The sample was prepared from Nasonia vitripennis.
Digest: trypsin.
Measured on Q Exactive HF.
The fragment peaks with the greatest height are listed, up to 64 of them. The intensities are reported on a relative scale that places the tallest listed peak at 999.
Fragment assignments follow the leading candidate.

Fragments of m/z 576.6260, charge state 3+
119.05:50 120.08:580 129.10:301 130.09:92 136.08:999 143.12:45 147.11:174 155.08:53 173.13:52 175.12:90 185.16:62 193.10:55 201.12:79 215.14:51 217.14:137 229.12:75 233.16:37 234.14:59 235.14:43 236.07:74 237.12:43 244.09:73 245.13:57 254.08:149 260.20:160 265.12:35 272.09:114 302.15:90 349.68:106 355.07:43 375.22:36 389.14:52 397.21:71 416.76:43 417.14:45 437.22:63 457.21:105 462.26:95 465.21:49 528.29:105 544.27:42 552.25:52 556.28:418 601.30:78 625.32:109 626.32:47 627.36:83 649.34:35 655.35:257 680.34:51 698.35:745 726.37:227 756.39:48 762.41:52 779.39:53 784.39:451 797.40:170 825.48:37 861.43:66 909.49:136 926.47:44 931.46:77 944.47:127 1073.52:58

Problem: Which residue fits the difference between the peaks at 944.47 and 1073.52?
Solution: The peaks are 129.05 apart, matching glutamate (E) with residue mass 129.04.

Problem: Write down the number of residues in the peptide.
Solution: 15 residues.

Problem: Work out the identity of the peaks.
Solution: Y immonium at 136.08, F immonium at 120.08, b7 at 784.39, b5 at 556.28, y1-H2O at 129.10, b6 at 655.35, y6 at 726.37, y1 at 147.11, y7 at 797.40, y2 at 260.20, y8 at 944.47, y5 at 625.32, b4 at 457.21, a5 at 528.29, y4 at 462.26, y1-NH3 at 130.09, a6 at 627.36, int. VE-CO at 201.12, b8 at 931.46, int. VE at 229.12, int. NE at 244.09, y9 at 1073.52, y7-H2O at 779.39, y8-H2O at 926.47, int. TY-CO at 237.12, y3 at 375.22, int. TY at 265.12

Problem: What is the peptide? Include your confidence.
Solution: RNEGVVEFATYSDLK
Assignment confidence: 0.99

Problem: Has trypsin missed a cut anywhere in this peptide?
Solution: Total missed: 1 (after R1).

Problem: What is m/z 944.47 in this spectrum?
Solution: m/z 944.47 is assigned as y8, that is, the last 8 residues (FATYSDLK), charge 1+.